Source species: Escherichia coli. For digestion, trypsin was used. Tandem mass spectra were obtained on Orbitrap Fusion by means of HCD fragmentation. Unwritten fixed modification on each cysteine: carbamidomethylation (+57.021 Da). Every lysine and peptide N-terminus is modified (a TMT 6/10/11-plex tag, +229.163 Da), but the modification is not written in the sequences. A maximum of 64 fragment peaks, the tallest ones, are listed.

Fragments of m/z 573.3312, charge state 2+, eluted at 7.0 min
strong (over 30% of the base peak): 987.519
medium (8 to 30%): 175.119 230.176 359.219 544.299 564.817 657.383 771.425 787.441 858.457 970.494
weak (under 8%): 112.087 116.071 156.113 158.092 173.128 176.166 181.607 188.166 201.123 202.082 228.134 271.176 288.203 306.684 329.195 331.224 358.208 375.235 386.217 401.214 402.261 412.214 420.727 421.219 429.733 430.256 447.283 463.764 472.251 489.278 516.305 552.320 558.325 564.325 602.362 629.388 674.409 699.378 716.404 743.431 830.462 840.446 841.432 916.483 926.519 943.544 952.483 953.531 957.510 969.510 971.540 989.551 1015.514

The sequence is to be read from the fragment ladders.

With m/z 573.3312 and charge 2+, the precursor has a neutral mass of 1144.648 Da.

y-ion series, C-terminus onward, starting at 19.018 (water plus a proton):
y1 175.119: +156.101 = R
y2 288.203: +113.084 = L/I
y3 375.235: +87.032 = S
y4 489.278: +114.043 = N
y5 602.362: +113.084 = L/I
y6 716.404: +114.042 = N
y7 787.441: +71.037 = A
MH+ - last y ion: 358.21 = E with the terminal +229.16

b series, N-terminal residue first, counted from a proton (1.007):
b1 359.219: +358.212 = E with the terminal +229.16
b2 430.256: +71.037 = A
b3 544.299: +114.043 = N
b4 657.383: +113.084 = L/I
b5 771.425: +114.042 = N
b6 858.457: +87.032 = S
b7 971.540: +113.083 = L/I
Difference between MH+ less water and the last b ion: 156.10 = R

The peptide that matches is EANLNSLR, with a calculated mass of 1144.640 Da. The mass differences alone cannot distinguish L from I.

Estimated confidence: confident, 99%
Marked peaks:
imm. R-NH3	112.087
y1-NH3	158.092
int. SL-CO	173.128
y1	175.119
int. SL	201.123
int. NS	202.082
int. NL	228.134
y2-NH3	271.176
y2	288.203
a1	331.224
y3-NH3	358.208
b1	359.219
y3	375.235
a2	402.261
b2	430.256
y4-NH3	472.251
y4	489.278
a3	516.305
b3	544.299
p-H2O²⁺	564.325
p-NH3²⁺	564.817
y5	602.362
a4	629.388
b4	657.383
y6-NH3	699.378
y6	716.404
a5	743.431
b5	771.425
y7	787.441
a6	830.462
b6-H2O	840.446
b6-NH3	841.432
b6	858.457
a7	943.544
b7-H2O	953.531
b7	971.540